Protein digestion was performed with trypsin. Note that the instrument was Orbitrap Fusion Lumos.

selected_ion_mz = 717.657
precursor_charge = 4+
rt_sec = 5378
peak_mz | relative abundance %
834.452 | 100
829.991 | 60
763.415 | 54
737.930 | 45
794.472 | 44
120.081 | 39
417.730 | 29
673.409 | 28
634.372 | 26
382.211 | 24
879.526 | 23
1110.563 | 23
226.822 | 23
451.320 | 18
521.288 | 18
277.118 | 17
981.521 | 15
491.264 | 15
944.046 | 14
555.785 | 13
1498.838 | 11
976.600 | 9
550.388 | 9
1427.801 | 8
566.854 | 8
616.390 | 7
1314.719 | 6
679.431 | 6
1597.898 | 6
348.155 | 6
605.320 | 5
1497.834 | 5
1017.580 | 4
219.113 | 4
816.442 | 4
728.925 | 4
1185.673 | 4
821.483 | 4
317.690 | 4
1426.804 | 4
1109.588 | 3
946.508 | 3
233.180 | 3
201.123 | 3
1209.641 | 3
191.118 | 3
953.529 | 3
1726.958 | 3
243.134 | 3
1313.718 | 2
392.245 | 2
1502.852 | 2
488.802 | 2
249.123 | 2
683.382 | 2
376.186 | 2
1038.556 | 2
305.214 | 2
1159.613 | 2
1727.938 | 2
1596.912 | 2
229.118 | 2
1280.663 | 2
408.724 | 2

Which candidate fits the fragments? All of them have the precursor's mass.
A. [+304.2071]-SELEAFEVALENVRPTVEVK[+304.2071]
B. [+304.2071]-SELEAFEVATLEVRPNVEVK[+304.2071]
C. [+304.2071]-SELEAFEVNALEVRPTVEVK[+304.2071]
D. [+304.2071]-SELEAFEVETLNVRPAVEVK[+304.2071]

Select A ([+304.2071]-SELEAFEVALENVRPTVEVK[+304.2071]). Matched ions (b and y): 25 for A, 18 for B, 21 for C and 16 for D.

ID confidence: 99%
Peak labels: b5 834.452 | y12²⁺ 829.991 | b4 763.415 | y10²⁺ 737.930 | y11²⁺ 794.472 | F immonium 120.081 | y9²⁺ 673.409 | b3 634.372 | y13²⁺ 879.526 | b7 1110.563 | y1 451.320 | b2 521.288 | int. FE 277.118 | b6 981.521 | y14²⁺ 944.046 | y6 976.600 | y2 550.388 | y7²⁺ 566.854 | y8²⁺ 616.390 | y3 679.431 | int. EAF 348.155 | y15²⁺ 1017.580 | int. AF 219.113 | b5-H2O 816.442 | y10-H2O²⁺ 728.925 | y12-NH3²⁺ 821.483 | b14²⁺ 946.508 | int. TV 201.123 | b8 1209.641 | int. AF-CO 191.118 | a6 953.529 | int. EL 243.134 | b1 392.245 | y6²⁺ 488.802 | int. FE-CO 249.123 | int. FEV 376.186 | tag ion 305.214 | b18²⁺ 1159.613 | int. EV 229.118 | b9 1280.663